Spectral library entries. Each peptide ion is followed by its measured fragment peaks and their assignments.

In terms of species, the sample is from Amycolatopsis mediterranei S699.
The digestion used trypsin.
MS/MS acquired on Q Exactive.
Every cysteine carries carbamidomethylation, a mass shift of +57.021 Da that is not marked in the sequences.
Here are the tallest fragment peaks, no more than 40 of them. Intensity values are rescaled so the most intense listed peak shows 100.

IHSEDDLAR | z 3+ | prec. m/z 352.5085
(697.278 15) [b6] (679.268 6) [b6-18] (655.358 7) (654.356 3) (590.307 3) (584.193 6)
(582.251 7) [b5] (566.182 4) (564.245 4) [b5-18] (519.291 3) (474.267 11) [y4] (467.225 6) [b4]
(456.256 4) [y4-18] (449.215 4) [b4-18] (359.239 26) [y3] (338.182 8) [b3] (328.184 5) (320.172 4) [b3-18]
(251.150 39) [b2] (246.156 100) [y2] (234.123 10) (229.130 9) [y2-17] (225.097 5) [int. HS] (223.155 6) [a2]
(220.118 5) (201.123 5) (180.124 4) [y3^2] (175.119 34) [y1] (166.061 13) (158.092 8) [y1-17]
(143.118 4) (129.102 6) (116.071 4) (115.087 3) (114.066 5) (110.071 11) [imm H]
(88.040 14) [imm D] (86.097 83) [imm L/I] (84.081 23) (84.045 3) [imm E-18]
ID confidence: 99%